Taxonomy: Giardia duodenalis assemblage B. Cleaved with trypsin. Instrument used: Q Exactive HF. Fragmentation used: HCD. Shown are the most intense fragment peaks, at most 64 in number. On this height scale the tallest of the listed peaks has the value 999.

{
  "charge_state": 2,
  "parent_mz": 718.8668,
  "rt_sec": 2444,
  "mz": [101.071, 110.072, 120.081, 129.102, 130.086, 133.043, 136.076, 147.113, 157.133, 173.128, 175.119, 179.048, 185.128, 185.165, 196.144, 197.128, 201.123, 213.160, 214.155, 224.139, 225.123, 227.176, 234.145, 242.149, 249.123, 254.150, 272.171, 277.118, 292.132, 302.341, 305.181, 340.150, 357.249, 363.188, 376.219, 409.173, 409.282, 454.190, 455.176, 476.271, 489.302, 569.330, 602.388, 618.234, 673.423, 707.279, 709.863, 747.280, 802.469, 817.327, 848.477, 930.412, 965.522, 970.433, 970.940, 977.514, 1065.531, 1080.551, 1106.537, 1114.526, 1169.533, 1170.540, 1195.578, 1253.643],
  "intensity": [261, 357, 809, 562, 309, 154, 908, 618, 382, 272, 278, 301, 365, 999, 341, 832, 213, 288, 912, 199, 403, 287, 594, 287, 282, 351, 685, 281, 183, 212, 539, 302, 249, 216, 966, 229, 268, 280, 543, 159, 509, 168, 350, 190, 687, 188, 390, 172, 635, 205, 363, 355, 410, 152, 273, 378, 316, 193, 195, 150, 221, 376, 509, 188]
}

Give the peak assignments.
a1 = 101.071, y1-H2O = 129.102, y1-NH3 = 130.086, imm Y = 136.076, y1 = 147.113, internal AL-CO = 157.133, internal AL = 185.128, a2 = 214.155, b2-H2O = 224.139, b2-NH3 = 225.123, internal LI = 227.176, y2 = 234.145, b2 = 242.149, y3 = 305.181, b3-NH3 = 340.150, y4 = 376.219, b4-H2O = 454.190, b4-NH3 = 455.176, y5 = 489.302, y6 = 602.388, b5-NH3 = 618.234, y7 = 673.423, prec-H2O^2+ = 709.863, b6-NH3 = 747.280, y8 = 802.469, b8-H2O = 930.412, y9 = 965.522, y10 = 1080.551, y11 = 1195.578

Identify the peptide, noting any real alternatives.
1. QLDDYEALIAASK	high

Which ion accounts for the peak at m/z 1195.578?
Identity of m/z 1195.578: y11 - the last 11 residues (DDYEALIAASK), charge 1+.